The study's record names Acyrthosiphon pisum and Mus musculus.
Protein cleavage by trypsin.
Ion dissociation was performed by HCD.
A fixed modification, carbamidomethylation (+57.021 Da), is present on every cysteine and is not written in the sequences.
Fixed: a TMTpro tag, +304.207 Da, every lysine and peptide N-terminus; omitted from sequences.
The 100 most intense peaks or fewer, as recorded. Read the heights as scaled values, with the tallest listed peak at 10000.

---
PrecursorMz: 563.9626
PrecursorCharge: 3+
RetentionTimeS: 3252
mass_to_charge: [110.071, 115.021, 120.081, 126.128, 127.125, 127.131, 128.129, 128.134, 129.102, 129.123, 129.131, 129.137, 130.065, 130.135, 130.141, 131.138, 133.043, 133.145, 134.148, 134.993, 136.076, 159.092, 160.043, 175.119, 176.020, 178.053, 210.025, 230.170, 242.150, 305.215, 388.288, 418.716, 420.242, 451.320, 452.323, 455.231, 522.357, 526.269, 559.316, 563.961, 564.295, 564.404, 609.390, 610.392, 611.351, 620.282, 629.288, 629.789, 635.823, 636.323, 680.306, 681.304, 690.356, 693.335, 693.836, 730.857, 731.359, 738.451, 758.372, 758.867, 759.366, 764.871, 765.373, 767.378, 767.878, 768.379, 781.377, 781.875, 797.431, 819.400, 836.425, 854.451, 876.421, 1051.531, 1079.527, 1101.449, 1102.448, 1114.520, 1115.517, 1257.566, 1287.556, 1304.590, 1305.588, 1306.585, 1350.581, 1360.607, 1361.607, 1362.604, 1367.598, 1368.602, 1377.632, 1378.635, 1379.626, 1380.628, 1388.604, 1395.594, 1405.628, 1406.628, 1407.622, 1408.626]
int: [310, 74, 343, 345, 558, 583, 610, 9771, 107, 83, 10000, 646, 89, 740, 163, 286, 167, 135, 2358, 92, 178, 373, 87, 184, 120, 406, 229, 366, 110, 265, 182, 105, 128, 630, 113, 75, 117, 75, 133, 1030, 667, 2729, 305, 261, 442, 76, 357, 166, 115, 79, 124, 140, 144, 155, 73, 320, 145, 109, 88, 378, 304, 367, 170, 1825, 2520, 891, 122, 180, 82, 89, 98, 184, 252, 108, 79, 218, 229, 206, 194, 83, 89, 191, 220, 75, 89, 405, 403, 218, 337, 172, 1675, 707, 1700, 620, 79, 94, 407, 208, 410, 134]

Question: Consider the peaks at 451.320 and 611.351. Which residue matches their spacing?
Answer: Subtraction gives 160.031, which matches the residue mass of cysteine (C) with carbamidomethylation (160.031).

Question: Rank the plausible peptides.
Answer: DRMEGWCK
Match confidence: 0.99

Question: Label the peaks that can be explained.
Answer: 126.128 [reporter] | 127.125 [reporter] | 127.131 [reporter] | 128.129 [reporter] | 128.134 [reporter] | 129.131 [reporter] | 129.137 [reporter] | 130.135 [reporter] | 130.141 [reporter] | 131.138 [reporter] | 133.043 [immonium C(cam)] | 133.145 [reporter] | 134.148 [reporter] | 159.092 [immonium W] | 305.215 [cleaved tag] | 418.716 [b4(2+)] | 420.242 [b1] | 451.320 [y1] | 452.323 [y1+i] | 559.316 [b2-NH3] | 563.961 [precursor(3+)] | 564.295 [precursor(3+)+i] | 611.351 [y2] | 620.282 [b7(2+)] | 635.823 [y7(2+)] | 636.323 [y7(2+)+i] | 690.356 [b3-NH3] | 797.431 [y3] | 819.400 [b4-NH3] | 836.425 [b4] | 854.451 [y4] | 876.421 [b5-NH3] | 1051.531 [a6] | 1079.527 [b6]

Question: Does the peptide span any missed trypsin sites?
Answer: Yes: after R2 (1 in all).

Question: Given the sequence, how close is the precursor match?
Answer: Theory gives m/z 563.9614; the error is then +2.1 ppm.

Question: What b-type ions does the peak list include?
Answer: b1, b4, b6 and b7.

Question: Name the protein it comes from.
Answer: Disks large-associated protein 1 (Dlgap1, Q9D415, Mus musculus), residues 820 to 827.